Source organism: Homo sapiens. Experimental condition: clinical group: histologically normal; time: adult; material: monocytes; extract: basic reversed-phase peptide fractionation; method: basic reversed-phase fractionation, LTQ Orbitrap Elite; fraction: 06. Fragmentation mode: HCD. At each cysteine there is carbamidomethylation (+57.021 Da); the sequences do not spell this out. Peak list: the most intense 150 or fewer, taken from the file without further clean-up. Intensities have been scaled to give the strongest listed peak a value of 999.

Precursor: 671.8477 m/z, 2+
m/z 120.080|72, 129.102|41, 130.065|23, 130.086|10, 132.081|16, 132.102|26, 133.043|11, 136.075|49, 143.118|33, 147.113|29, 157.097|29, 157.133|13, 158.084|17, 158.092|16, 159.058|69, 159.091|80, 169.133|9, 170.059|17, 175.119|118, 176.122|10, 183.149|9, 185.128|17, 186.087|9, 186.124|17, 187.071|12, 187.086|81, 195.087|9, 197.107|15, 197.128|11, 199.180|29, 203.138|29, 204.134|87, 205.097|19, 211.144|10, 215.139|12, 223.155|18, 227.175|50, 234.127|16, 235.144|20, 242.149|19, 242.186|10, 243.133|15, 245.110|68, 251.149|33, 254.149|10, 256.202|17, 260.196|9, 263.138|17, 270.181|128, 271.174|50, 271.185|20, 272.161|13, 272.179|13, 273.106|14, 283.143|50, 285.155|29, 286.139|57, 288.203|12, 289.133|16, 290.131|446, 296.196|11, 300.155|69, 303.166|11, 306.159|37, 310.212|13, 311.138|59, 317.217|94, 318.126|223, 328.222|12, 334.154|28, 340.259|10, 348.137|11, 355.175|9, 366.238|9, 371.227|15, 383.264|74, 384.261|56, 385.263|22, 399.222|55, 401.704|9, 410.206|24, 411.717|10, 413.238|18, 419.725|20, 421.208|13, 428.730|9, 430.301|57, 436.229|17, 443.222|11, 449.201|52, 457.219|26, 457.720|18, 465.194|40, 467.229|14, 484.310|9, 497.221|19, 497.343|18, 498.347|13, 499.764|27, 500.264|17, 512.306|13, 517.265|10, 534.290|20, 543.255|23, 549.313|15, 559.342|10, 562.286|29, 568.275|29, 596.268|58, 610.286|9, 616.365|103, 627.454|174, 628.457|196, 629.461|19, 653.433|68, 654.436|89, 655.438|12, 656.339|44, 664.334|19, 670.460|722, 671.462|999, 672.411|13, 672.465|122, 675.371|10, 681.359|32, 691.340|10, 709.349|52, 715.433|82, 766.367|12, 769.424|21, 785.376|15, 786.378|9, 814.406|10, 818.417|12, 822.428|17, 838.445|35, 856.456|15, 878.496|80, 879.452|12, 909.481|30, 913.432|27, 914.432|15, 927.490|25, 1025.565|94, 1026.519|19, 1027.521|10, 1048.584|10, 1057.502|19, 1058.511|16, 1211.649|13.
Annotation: 147.11 = y1, 204.13 = y2, 317.22 = y3, 430.30 = y4, 559.34 = y5, 616.37 = y6, 715.43 = y7, 878.50 = y8, 1025.57 = y9, 1211.65 = y10, 318.13 = b2, 465.19 = b3, 129.10 = y1-H2O, 130.09 = y1-NH3, 186.12 = y2-H2O, 271.17 = y5-H2O++, 290.13 = a2, 286.14 = internal VGE, 300.16 = internal GEI, 399.22 = internal VGEI, 410.21 = internal FYV, 413.24 = internal GEII, 449.20 = internal YVGE, 467.23 = internal FYVG, 497.22 = internal WFY, 120.08 = F immonium, 136.08 = Y immonium, 159.09 = W immonium
Matches:
1. MWFYVGEIIGK (99%)
Share of listed intensity explained: 29% | Backbone bonds with an ion: 10 of 10 | Organism: Homo sapiens | Measured neutral mass: 1341.681 Da | Order not fixed by the main ion series: none